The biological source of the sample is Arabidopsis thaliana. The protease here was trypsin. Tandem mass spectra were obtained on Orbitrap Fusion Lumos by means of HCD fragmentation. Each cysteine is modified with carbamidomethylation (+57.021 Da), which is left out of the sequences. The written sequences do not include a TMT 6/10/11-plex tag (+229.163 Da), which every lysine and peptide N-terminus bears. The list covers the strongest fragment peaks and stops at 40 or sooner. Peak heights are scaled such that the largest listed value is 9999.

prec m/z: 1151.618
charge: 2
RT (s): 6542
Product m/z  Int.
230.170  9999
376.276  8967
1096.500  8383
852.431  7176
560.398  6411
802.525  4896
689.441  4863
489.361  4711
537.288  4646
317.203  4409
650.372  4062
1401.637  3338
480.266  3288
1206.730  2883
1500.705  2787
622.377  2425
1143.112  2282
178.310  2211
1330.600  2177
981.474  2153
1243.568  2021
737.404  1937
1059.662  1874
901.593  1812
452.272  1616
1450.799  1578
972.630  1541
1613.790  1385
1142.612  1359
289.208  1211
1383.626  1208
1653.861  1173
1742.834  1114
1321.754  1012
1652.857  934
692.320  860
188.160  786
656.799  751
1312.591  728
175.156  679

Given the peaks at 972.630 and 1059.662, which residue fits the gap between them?
A gap of 87.032 fits serine (S), residue mass 87.032.

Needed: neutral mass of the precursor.
Neutral mass = 2 × (m/z − 1.00728) = 2301.221 Da.

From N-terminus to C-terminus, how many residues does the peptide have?
Residues: 17.

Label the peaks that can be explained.
376.276: y1 +K
489.361: y2 +L
560.398: y3 +A
689.441: y4 +E
802.525: y5 +I
901.593: y6 +V
972.630: y7 +A
1059.662: y8 +S
1206.730: y9 +F
1321.754: y10 +D
1450.799: y11 +E
1652.857: y13 +SD
317.203: b1 +S
480.266: b2 +Y
537.288: b3 +G
650.372: b4 +L
737.404: b5 +S
852.431: b6 +D
981.474: b7 +E
1096.500: b8 +D
1243.568: b9 +F
1330.600: b10 +S
1401.637: b11 +A
1500.705: b12 +V
1613.790: b13 +I
1742.834: b14 +E
1312.591: b10-H2O
1383.626: b11-H2O
289.208: a1
452.272: a2
622.377: a4
1142.612: prec-H2O++
1143.112: prec-NH3++
230.170: whole tag
1653.861: y13 isotope

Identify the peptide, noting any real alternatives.
SYGLSDEDFSAVIEALK
Chance of being right: 99%

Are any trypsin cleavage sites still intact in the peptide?
Missed cleavages: none.

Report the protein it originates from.
Glyoxylate/succinic semialdehyde reductase 2, chloroplastic (GLYR2, F4I907), residues 335 to 351; number of other genes with the same peptide: 2.

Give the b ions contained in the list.
b1, b2, b3, b4, b5, b6, b7, b8, b9, b10, b11, b12, b13 and b14.

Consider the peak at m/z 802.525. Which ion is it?
The ion y5 gives the peak at m/z 802.525; it corresponds to the last 5 residues (IEALK), charge 1+.